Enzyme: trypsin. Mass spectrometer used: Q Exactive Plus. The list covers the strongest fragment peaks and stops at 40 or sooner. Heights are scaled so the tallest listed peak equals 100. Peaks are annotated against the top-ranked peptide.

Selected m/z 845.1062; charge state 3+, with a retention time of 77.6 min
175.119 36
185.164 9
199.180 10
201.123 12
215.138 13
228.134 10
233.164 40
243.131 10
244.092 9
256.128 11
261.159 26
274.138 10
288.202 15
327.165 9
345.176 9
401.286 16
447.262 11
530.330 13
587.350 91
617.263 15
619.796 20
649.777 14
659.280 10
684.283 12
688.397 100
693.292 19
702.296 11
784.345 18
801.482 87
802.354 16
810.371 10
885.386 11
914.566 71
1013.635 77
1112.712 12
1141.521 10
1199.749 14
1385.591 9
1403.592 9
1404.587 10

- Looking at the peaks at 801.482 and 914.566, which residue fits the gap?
  Gap of 113.084 observed, consistent with residue mass 113.084 for leucine or isoleucine (L/I).

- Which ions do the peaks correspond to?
  - y1, 175.119
- y2, 288.202
- y3, 401.286
- y4, 530.330
- y5, 587.350
- y6, 688.397
- y7, 801.482
- y8, 914.566
- y9, 1013.635
- y10, 1112.712
- b3, 274.138
- b4, 345.176
- b8, 802.354
- b3-H2O, 256.128
- b4-H2O, 327.165
- b8-H2O, 784.345
- b9-H2O, 885.386
- b15-H2O, 1403.592
- internal VT, 201.123
- internal LT, 215.138
- internal QD, 244.092
- b15-H2O isotope, 1404.587

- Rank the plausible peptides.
  1) TATAQDDVTGDGTTSVVLLTGELLR - confident, 99%